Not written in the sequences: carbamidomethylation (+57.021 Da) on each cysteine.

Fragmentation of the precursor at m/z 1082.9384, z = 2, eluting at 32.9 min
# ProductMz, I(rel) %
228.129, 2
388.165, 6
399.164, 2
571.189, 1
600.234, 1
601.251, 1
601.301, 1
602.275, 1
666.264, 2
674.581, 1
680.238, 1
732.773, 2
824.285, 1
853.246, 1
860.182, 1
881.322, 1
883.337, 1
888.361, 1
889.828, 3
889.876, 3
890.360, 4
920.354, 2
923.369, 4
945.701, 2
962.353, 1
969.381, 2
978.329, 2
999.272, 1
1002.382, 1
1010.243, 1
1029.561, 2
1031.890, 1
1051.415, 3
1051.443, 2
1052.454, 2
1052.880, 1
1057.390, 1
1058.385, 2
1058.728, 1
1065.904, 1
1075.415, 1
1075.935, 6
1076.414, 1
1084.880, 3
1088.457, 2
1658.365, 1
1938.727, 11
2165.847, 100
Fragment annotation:
666.26  y6
923.37  y8 +QE
1051.42  y9 +Q
969.38  y17++
388.17  b3 +NLC
600.23  b5 +PD
ID: NLCPDGDNDIQQESSDDSR
Reliability: high, 90%
PTMs: only the fixed ones | Elemental formula: C82H129N27O40S | Calculated monoisotopic mass: 2163.8611 Da | Intensity explained: 9% | Backbone bonds with an ion: 6 of 18 | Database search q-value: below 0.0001 | Neutral mass: 2163.862 Da

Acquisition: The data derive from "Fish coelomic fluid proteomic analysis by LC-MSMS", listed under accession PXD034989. The study characterises the proteome of rainbow trout coelomic fluid and looks for proteins that explain why salmonid eggs stay viable after ovulation. Coelomic fluid from three salmonid species was compared with ovarian fluid from non-salmonid fishes. Rainbow trout coelomic fluid was also fractionated by gel filtration and anion exchange, and the fractions that preserved egg viability were analysed. Proteolysis was carried out with trypsin. Source instrument: timsTOF Pro.